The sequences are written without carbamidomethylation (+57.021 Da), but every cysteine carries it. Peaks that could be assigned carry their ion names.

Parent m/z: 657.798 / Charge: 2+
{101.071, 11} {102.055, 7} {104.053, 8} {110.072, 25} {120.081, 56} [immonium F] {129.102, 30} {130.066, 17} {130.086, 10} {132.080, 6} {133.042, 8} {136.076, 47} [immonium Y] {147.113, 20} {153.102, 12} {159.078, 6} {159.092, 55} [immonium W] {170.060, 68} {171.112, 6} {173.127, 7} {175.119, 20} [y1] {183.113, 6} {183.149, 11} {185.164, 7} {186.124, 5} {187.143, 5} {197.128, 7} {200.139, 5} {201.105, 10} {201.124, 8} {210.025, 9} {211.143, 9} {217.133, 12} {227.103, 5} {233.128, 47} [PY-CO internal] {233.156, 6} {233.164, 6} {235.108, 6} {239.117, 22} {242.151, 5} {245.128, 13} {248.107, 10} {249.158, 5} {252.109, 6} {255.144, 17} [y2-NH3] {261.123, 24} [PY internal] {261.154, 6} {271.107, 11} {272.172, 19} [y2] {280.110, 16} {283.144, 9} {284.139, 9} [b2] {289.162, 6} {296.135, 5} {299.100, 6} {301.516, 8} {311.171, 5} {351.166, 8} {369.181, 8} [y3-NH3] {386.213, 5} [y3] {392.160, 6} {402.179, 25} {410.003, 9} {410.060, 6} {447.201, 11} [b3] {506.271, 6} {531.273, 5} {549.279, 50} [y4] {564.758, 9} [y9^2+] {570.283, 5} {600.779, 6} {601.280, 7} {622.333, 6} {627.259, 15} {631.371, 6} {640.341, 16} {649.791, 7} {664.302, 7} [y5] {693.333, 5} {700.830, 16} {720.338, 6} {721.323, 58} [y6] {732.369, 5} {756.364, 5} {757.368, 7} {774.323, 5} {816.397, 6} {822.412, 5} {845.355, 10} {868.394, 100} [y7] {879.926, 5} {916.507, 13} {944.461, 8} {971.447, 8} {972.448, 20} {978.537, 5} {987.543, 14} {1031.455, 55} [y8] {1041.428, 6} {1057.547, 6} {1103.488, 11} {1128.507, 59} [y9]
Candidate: WPYFGDYNPR
Certainty: 0.99
Could also be: n/a
Mods: none
Theoretical neutral mass: 1313.5829 Da
Share of listed intensity explained: 46%
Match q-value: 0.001
Precursor neutral mass: 1313.581 Da
Order taken from the database: none

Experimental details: The sample analysed here came from Dreissena rostriformis bugensis. The sample: material: digestive gland. The proteins were cleaved with trypsin. Data acquired on Q Exactive HF-X.